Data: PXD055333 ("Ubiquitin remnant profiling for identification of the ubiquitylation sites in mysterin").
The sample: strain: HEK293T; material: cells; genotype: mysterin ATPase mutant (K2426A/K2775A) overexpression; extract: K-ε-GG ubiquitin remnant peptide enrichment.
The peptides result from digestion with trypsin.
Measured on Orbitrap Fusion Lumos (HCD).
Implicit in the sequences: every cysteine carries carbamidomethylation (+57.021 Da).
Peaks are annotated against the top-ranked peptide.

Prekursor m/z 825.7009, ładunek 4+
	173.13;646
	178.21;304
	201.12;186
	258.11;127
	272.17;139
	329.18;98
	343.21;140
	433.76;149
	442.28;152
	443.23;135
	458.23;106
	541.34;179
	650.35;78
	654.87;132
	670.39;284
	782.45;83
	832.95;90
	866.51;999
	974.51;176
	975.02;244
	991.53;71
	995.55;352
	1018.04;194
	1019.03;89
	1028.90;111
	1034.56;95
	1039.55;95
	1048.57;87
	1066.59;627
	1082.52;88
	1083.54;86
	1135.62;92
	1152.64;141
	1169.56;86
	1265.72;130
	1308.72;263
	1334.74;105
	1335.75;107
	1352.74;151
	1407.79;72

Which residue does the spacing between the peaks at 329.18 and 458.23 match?
The spacing of 129.05 matches glutamate (E), whose residue mass is 129.04.

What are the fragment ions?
[(173.13, "a2"), (201.12, "b2"), (258.11, "int(QE)"), (272.17, "y2"), (329.18, "b3"), (343.21, "y3"), (433.76, "y8++"), (442.28, "y4"), (443.23, "int(K(gg)AE)"), (458.23, "b4"), (541.34, "y5"), (654.87, "y11++"), (670.39, "y6"), (832.95, "y15++"), (866.51, "y8"), (974.51, "y17++"), (975.02, "y17++ isotope"), (995.55, "y9"), (1018.04, "y18++"), (1039.55, "b9"), (1048.57, "y10-H2O"), (1066.59, "y10"), (1135.62, "b10-NH3"), (1152.64, "b10"), (1265.72, "b11"), (1308.72, "y11"), (1334.74, "b12-H2O"), (1335.75, "b12-H2O isotope"), (1352.74, "b12"), (1407.79, "y12")]

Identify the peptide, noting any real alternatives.
SLQELFLAHILSPWGAEVK(gg)AEPVEVVAPR 99%

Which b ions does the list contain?
b2, b3, b4, b9, b10, b11 and b12.

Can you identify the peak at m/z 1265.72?
You are looking at b11 at m/z 1265.72, which corresponds to the first 11 residues (SLQELFLAHIL), charge 1+.

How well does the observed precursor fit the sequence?
Against the calculated m/z of 825.7001, the error is +0.9 ppm.